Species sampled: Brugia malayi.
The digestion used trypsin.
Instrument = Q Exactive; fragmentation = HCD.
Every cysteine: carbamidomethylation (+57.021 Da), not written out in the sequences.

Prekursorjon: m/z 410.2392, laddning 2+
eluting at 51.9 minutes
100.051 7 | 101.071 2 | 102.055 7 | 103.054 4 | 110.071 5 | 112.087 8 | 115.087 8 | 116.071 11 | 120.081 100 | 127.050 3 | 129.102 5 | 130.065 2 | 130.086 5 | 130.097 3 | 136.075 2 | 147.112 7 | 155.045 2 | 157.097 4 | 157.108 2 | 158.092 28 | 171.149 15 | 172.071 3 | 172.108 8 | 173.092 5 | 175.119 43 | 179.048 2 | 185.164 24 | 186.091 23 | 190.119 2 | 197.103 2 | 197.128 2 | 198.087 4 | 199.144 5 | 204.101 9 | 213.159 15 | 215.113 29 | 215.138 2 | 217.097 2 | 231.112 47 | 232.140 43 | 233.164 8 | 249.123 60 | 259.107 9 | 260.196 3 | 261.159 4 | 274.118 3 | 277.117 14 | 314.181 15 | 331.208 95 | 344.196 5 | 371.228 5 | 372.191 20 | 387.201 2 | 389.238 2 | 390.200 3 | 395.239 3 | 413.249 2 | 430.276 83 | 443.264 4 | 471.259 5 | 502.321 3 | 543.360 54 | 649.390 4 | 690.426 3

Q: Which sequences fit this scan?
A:
* EFLVVGR - very strong

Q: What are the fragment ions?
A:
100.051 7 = ? | 101.071 2 = ? | 102.055 7 = a1 | 103.054 4 = ? | 110.071 5 = ? | 112.087 8 = R-NH3 immonium | 115.087 8 = ? | 116.071 11 = ? | 120.081 100 = F immonium | 127.050 3 = ? | 129.102 5 = int(VG-CO) | 130.065 2 = ? | 130.086 5 = ? | 130.097 3 = ? | 136.075 2 = ? | 147.112 7 = ? | 155.045 2 = ? | 157.097 4 = int(VG) | 157.108 2 = y1-H2O | 158.092 28 = y1-NH3 | 171.149 15 = int(VV-CO) | 172.071 3 = ? | 172.108 8 = ? | 173.092 5 = ? | 175.119 43 = y1 | 179.048 2 = ? | 185.164 24 = int(LV-CO) | 186.091 23 = ? | 190.119 2 = ? | 197.103 2 = ? | 197.128 2 = ? | 198.087 4 = ? | 199.144 5 = int(VV) | 204.101 9 = ? | 213.159 15 = int(LV) | 215.113 29 = y2-NH3 | 215.138 2 = ? | 217.097 2 = ? | 231.112 47 = ? | 232.140 43 = y2 | 233.164 8 = int(FL-CO) | 249.123 60 = a2 | 259.107 9 = b2-H2O | 260.196 3 = ? | 261.159 4 = int(FL) | 274.118 3 = ? | 277.117 14 = b2 | 314.181 15 = y3-NH3 | 331.208 95 = y3 | 344.196 5 = ? | 371.228 5 = ? | 372.191 20 = b3-H2O | 387.201 2 = ? | 389.238 2 = ? | 390.200 3 = b3 | 395.239 3 = ? | 413.249 2 = y4-NH3 | 430.276 83 = y4 | 443.264 4 = ? | 471.259 5 = b4-H2O | 502.321 3 = ? | 543.360 54 = y5 | 649.390 4 = ? | 690.426 3 = y6

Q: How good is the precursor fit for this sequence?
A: The calculated m/z is 410.2398, so the error is -1.5 ppm.

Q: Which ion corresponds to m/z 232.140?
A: m/z: 232.140 | Ion: y2 | Description: the last 2 residues (GR), charge 1+

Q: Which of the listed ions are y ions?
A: y1, y2, y3, y4, y5 and y6.

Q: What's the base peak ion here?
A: m/z 120.081 = F immonium; the immonium ion of phenylalanine.